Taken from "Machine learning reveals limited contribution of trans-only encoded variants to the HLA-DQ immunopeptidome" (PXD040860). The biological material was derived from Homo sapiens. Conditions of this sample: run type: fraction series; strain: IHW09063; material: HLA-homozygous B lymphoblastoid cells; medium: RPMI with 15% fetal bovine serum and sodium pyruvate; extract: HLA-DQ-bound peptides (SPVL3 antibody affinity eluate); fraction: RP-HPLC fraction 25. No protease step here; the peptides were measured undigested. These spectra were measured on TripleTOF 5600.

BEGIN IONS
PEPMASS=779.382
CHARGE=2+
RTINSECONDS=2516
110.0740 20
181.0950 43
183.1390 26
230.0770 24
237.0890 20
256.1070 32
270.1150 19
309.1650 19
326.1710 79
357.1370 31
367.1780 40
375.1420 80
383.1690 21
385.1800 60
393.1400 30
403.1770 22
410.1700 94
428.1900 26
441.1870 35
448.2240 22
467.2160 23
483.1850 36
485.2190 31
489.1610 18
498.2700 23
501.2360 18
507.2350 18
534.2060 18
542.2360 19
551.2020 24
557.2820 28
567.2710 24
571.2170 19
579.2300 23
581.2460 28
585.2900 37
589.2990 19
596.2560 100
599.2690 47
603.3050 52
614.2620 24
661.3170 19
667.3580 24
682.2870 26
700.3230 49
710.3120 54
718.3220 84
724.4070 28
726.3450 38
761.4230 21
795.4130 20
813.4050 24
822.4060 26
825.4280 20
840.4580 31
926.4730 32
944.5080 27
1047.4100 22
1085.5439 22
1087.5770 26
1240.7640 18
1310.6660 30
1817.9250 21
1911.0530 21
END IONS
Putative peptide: DNPTWIIDPIDGTT
Confidence in the match: 90%
Calculated mass: 1556.7359 Da
Bond coverage: 5 of 13
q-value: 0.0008
Source protein: Inositol monophosphatase 1 (IMPA1, P29218)
Protein positions: 83-96
Species: Homo sapiens
Residues the ladder does not order: D1-N2, P3-T4, P9-T14
Peak labels: y6 603.3050, y7 718.3220, y9 944.5080, b2 230.0770, b4 428.1900, b5 614.2620, b7 840.4580, y4-H2O 375.1420, y6-H2O 585.2900, y7-H2O 700.3230, y8-H2O 813.4050, y9-H2O 926.4730, y12-H2O 1310.6660, b4-H2O 410.1700, b5-H2O 596.2560, b6-NH3 710.3120, b7-H2O 822.4060, int. IDP 326.1710, int. PTWI 498.2700